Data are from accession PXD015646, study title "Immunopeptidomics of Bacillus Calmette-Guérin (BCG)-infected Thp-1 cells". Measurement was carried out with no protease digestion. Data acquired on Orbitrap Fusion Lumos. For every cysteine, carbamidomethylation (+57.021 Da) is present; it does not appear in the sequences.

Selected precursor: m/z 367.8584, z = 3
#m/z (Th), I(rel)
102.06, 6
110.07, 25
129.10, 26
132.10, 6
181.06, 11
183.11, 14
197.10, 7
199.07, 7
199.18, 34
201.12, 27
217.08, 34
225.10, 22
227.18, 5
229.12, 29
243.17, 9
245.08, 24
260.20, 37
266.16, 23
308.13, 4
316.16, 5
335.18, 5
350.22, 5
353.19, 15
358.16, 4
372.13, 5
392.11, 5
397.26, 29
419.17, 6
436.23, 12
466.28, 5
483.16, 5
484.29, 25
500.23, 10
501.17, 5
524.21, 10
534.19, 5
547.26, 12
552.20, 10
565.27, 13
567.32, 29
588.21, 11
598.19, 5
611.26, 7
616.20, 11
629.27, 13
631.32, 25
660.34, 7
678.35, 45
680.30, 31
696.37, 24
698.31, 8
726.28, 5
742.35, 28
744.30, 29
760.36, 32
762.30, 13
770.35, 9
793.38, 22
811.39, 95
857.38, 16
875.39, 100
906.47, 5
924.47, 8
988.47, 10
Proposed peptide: ILDEM[Oxidation]SHKL, probability 99%
Elemental formula: C47H80N12O16S; Intensity explained: 54%; Bonds covered: 8 of 8; Protein match: Dihydroxyacetone phosphate acyltransferase (GNPAT, O15228); Observed mass: 1100.553 Da; Order not fixed by the main ion series: none
Explained peaks:
mz,ion
102.06,immonium E
110.07,immonium H
132.10,y1
199.18,a2
227.18,b2
243.17,y2-NH3
260.20,y2
316.16,y5^2
335.18,internal SHK-H2O
353.19,internal SHK
358.16,internal LDE
372.13,internal M[Oxidation]SH
392.11,internal DEM[Oxidation]
397.26,y3
466.28,y4-H2O
484.29,y4
500.23,internal M[Oxidation]SHK
501.17,internal EM[Oxidation]SH
567.32,y5-CH4SO
631.32,y5
696.37,y6-CH4SO
742.35,y6-H2O
760.36,y6
811.39,y7-CH4SO
857.38,y7-H2O
875.39,y7
906.47,b8-CH4SO
924.47,y8-CH4SO
988.47,y8